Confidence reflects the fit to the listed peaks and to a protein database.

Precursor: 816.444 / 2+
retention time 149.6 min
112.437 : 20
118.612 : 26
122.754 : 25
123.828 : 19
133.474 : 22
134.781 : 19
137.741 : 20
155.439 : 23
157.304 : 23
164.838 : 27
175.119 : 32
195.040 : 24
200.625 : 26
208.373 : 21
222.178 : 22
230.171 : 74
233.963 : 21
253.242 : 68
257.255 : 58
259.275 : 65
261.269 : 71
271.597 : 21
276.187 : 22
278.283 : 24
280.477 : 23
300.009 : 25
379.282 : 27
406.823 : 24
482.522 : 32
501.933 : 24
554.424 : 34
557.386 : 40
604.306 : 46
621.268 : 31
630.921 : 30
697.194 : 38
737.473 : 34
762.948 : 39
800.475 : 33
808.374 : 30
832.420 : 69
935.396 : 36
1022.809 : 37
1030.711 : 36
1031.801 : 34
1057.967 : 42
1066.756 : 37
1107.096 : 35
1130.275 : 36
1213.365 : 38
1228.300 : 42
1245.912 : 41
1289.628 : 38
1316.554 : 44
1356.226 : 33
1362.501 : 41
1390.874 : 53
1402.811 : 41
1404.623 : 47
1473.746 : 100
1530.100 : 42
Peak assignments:
175.12,y_1
230.17,cleaved tag
557.39,b_3
604.31,y_5
800.48,b_5
832.42,y_7
1289.63,y_11
Top hit: [TMT6plex]-LTLQDIDNISDR
Reliability: 90%
PTMs: a TMT 6/10/11-plex tag on the N-terminus
Explained intensity: 15%
Cleavages seen: 5 of 11
Protein: Plexin A (MGAL_10B043622, A0A8B6HHP8)
Residues: 759-770
Species: Mytilus galloprovincialis
Measured neutral mass: 1630.873 Da
Order not shown by the fragments: T2-L3, Q4-D5, I6-D7, N8-D11

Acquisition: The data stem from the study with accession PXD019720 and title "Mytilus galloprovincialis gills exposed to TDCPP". The biological source of the sample is Mytilus galloprovincialis. Conditions of this sample: run type: fraction series; material: gills; mixed conditions: control, solvent control (acetone) and TDCPP 10 µg/L at 7 and 28 days; extract: high pH reversed-phase peptide fraction; fraction: fraction 3. Protease: trypsin. Data were collected on LTQ Orbitrap Elite.